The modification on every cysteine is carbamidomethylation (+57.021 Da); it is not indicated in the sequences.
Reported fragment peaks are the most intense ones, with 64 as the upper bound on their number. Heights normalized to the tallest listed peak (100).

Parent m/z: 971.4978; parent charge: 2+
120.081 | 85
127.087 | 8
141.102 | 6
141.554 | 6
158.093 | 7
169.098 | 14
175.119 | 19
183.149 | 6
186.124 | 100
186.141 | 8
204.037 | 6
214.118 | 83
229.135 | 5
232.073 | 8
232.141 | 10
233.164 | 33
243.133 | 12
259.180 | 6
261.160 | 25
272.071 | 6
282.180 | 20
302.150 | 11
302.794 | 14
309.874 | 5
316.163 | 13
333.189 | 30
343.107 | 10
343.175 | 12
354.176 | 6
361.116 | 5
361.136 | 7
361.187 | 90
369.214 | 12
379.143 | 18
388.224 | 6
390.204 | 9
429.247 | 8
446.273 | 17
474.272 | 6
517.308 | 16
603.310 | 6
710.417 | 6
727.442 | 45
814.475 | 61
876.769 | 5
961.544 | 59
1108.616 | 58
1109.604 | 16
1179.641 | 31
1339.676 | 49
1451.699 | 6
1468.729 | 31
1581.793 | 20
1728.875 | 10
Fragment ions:
y1 +R	175.119
y2 +G	232.141
y3 +T	333.189
y4 +I	446.273
y5 +A	517.308
y7 +PL	727.442
y8 +S	814.475
y9 +F	961.544
y10 +F	1108.616
y11 +A	1179.641
y12 +C	1339.676
y13 +E	1468.729
y14 +L	1581.793
y15 +F	1728.875
b2 +NV	214.118
b3 +F	361.187
b4 +L	474.272
b5 +E	603.310
y1-NH3	158.093
y3-NH3	316.163
y4-NH3	429.247
y7-NH3	710.417
y13-NH3	1451.699
b3-H2O	343.175
a2	186.124
int. CA	232.073
int. FL-CO	233.164
int. LE	243.133
int. FL	261.160
int. PLA	282.180
int. ECA-H2O	343.107
int. ECA	361.116
int. SPLA	369.214
int. CAF	379.143
int. FLE	390.204
imm. F	120.081
Rank 1: NVFLECAFFSPLAITGR 0.99
PTMs: only the fixed ones
Chemical formula: C90H136N22O24S
Monoisotopic mass: 1940.9819 Da
Mass error: -0.4 ppm
Matched intensity: 88%
Backbone bonds with an ion: 14 of 16
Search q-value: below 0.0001
Protein match: Phenylalanine--tRNA ligase beta subunit (pheT, B4ETL1)
Location: 330-346
Taxon: Proteus mirabilis
Observed mass: 1940.981 Da

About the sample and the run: Species listed for the study: Candida albicans and Proteus mirabilis HI4320. Protease for the digest: trypsin. MS used: Q Exactive HF.